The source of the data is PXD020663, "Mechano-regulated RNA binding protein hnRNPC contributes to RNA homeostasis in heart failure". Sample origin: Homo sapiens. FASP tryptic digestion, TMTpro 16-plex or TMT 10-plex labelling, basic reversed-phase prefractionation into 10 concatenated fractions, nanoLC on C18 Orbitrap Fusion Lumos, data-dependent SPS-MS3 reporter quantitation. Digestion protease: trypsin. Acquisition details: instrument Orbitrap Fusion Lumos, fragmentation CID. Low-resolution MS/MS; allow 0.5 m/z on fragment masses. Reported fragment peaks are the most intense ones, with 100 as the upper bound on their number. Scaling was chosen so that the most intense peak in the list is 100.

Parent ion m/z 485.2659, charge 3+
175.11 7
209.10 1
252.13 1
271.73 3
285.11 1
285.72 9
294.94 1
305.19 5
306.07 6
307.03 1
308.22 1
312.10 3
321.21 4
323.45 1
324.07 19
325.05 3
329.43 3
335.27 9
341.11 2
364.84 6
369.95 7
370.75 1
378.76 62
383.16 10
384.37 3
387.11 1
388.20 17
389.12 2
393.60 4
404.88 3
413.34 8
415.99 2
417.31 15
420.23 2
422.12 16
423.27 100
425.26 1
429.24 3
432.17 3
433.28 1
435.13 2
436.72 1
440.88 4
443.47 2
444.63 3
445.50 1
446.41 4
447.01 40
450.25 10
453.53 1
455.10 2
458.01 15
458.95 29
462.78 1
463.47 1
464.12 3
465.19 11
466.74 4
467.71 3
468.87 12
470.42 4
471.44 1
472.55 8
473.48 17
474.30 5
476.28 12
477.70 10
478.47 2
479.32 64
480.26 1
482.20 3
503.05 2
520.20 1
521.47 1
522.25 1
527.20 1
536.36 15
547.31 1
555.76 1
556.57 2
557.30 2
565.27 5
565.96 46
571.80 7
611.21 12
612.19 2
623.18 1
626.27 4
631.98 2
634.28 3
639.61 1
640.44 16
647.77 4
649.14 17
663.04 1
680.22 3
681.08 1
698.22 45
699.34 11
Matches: {"DAHK[+304.2071]SEVAHR": "99%"}
PTMs: a TMTpro tag on K4
Formula: C55[13C]7H101N19[15N]2O19
Error: +0.0 ppm
Explained intensity: 59%
Bond coverage: 9 of 9
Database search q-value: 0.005
Neutral mass: 1452.776 Da
Interpreted peaks: y8+++ at 423.27 | prec-H2O+++ at 479.32 | b4++ at 378.76 | y7++ at 565.96 | y6 at 698.22 | y9+++ at 447.01 | b3 at 324.07 | b5++ at 422.12 | b9++ at 640.44 | b7++ at 536.36 | y5 at 611.21 | y6 isotope at 699.34 | y4-NH3 at 465.19 | b6-H2O++ at 477.70 | y3 at 383.16 | y1 at 175.11 | y2 at 312.10 | y4 at 482.20 | y5 isotope at 612.19